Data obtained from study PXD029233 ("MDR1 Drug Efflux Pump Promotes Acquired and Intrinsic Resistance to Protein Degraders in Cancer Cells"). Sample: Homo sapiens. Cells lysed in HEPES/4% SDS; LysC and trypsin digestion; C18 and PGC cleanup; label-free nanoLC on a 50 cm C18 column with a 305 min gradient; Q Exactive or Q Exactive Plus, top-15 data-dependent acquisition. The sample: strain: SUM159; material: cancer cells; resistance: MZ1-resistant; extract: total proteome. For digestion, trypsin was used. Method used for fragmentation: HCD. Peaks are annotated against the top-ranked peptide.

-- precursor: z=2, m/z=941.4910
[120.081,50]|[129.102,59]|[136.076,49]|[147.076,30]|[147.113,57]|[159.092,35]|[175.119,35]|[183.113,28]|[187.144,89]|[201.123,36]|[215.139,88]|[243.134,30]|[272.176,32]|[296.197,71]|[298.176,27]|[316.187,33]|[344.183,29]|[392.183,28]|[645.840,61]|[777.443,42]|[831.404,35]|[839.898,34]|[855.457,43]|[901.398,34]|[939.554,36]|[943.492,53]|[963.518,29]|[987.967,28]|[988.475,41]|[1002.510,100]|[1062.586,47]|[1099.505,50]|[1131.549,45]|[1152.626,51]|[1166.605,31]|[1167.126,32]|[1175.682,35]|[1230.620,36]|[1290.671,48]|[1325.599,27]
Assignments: 147.113 is y1 +K, 1290.671 is y12, 645.840 is y12++, 201.123 is b2 +VT, 129.102 is y1-H2O, 183.113 is b2-H2O, 296.197 is b3-H2O, 392.183 is int LYD, 136.076 is Imm-Y
Candidates:
- VTLYDPM(ox)NGVLTSVQTK [low]
Precursor neutral mass: 1880.967 Da